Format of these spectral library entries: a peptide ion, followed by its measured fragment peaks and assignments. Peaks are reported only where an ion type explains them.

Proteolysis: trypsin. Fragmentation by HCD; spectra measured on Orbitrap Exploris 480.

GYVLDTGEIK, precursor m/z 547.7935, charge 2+
129.103[15%] = y1-H2O+
130.087[3%] = y1-NH3+
136.076[31%] = Y immonium
147.114[8%] = y1+
159.079[3%] = int(TG)
185.166[17%] = int(VL-CO)
193.098[96%] = a2+
213.161[8%] = int(VL)
221.093[67%] = b2+
260.199[16%] = y2+
288.122[6%] = int(TGE)
320.162[24%] = b3+
403.148[11%] = int(DTGE)
446.263[12%] = y4+
644.332[4%] = y6-H2O+
662.340[67%] = y6+
775.423[100%] = y7+
874.495[49%] = y8+
Reliability: firm, 99%

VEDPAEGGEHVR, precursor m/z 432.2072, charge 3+
102.055[15%] = E immonium
141.103[20%] = int(PA-CO)
169.098[22%] = int(PA)
175.120[15%] = y1+
185.093[22%] = int(DP-CO)
201.125[66%] = a2+
213.088[20%] = int(DP)
217.082[4%] = int(ED-CO)
227.066[5%] = int(ED-H2O)
229.119[31%] = b2+
245.078[9%] = int(ED)
274.191[7%] = y2+
284.125[19%] = int(DPA)
298.141[11%] = int(PAE)
317.828[12%] = y9+++
327.671[10%] = y6++
344.146[9%] = b3+
383.186[10%] = y7-H2O++
392.190[4%] = y7++
411.247[13%] = y3+
413.167[8%] = int(EDPA)
427.710[14%] = y8++
467.230[10%] = y9-H2O++
476.238[100%] = y9++
533.751[15%] = y10++
540.288[4%] = y4+
589.264[4%] = y11-H2O++
597.312[17%] = y5+
654.335[96%] = y6+
765.373[9%] = y7-H2O+
766.351[5%] = y7-NH3+
783.378[82%] = y7+
854.416[65%] = y8+
951.465[12%] = y9+
Reliability: firm, 99%

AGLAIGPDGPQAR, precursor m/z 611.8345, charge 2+
143.119[4%] = int(GL-CO)
171.114[3%] = int(GL)
175.121[11%] = y1+
242.151[31%] = b3+
285.194[11%] = a4+
313.189[38%] = b4+
370.689[9%] = y7++
398.280[9%] = a5+
399.202[8%] = y8++
426.275[4%] = b5+
528.292[35%] = y5+
740.373[31%] = y7+
797.395[100%] = y8+
910.487[32%] = y9+
981.519[9%] = y10+
Reliability: firm, 99%

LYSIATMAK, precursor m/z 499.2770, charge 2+
104.053[27%] = M immonium
129.103[33%] = y1-H2O+
130.088[18%] = y1-NH3+
136.076[90%] = Y immonium
147.114[34%] = y1+
249.161[68%] = a2+
450.241[19%] = y4+
521.279[24%] = y5+
721.395[100%] = y7+
884.461[23%] = y8+
Reliability: firm, 99%

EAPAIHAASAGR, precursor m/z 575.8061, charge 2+
110.072[18%] = H immonium
173.093[9%] = a2+
175.120[18%] = y1+
280.132[7%] = b3-H2O+
335.176[20%] = y7++
351.170[8%] = b4-H2O+
391.720[9%] = y8++
461.248[17%] = y5+
475.764[100%] = y10++
511.277[52%] = y11++
532.285[39%] = y6+
566.802[34%] = p-H2O++
669.345[64%] = y7+
782.436[13%] = y8+
853.466[10%] = y9+
950.527[16%] = y10+
Reliability: firm, 99%